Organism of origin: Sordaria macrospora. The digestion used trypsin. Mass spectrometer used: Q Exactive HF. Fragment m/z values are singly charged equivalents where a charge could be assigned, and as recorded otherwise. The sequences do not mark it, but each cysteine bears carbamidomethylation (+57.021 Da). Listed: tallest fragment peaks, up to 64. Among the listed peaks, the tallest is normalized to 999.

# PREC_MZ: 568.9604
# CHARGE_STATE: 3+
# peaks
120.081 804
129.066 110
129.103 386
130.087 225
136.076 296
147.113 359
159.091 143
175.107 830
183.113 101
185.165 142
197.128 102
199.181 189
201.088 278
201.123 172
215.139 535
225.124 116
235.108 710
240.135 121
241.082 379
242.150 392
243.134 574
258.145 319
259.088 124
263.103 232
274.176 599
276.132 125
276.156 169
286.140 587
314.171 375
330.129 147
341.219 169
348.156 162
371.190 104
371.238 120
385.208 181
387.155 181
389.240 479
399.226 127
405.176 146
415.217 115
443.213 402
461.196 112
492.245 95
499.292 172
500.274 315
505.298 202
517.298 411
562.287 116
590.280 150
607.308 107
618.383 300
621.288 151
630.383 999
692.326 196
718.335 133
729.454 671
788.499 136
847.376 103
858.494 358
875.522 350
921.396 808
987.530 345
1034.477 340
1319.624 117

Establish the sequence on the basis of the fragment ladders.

Neutral mass 1703.859 Da (precursor m/z 568.9604, 3+).

y series | from C-terminus | start H2O + H+ (19.018):
y1 147.113: +128.095 = K
y2 276.156: +129.043 = E
y3 389.240: +113.084 = L/I
y4 517.298: +128.058 = Q
y5 630.383: +113.085 = L/I
y6 729.454: +99.071 = V
y7 858.494: +129.040 = E
y8 987.530: +129.036 = E
Step from the final y ion to the whole peptide (MH+): 717.34 = a stretch that the mass alone does not identify

b ions read from the N-terminal end; the starting point is a proton (1.007):
b2 243.134: +242.127 = a gap that could be E + L/I, or K + N
b3 314.171: +71.037 = A
b4 443.213: +129.042 = E
b5 590.280: +147.067 = F
b6 718.335: +128.055 = Q
b7 847.376: +129.041 = E

That gives <242.127>AEFQEEVLQLEK; these steps do not settle the rest. Each L may be isoleucine.

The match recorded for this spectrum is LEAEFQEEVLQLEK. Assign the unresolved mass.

LE accounts for the 242.127 gap (calc. 242.127).
The peptide's calculated mass is 1703.862 Da.

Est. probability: 99%
Annotation: 120.081 -> Imm-F, 129.103 -> y(1)-H2O, 130.087 -> y(1)-NH3, 147.113 -> y(1), 201.088 -> EA internal, 215.139 -> a(2), 225.124 -> b(2)-H2O, 242.150 -> LQ internal, 243.134 -> b(2), 258.145 -> y(2)-H2O, 276.132 -> FQ internal, 276.156 -> y(2), 314.171 -> b(3), 330.129 -> EAE internal, 341.219 -> VLQ internal, 348.156 -> AEF internal, 371.190 -> QLE internal, 389.240 -> y(3), 405.176 -> EFQ internal, 415.217 -> a(4), 443.213 -> b(4), 499.292 -> y(4)-H2O, 500.274 -> y(4)-NH3, 517.298 -> y(4), 562.287 -> a(5), 590.280 -> b(5), 630.383 -> y(5), 718.335 -> b(6), 729.454 -> y(6), 847.376 -> b(7), 858.494 -> y(7), 987.530 -> y(8)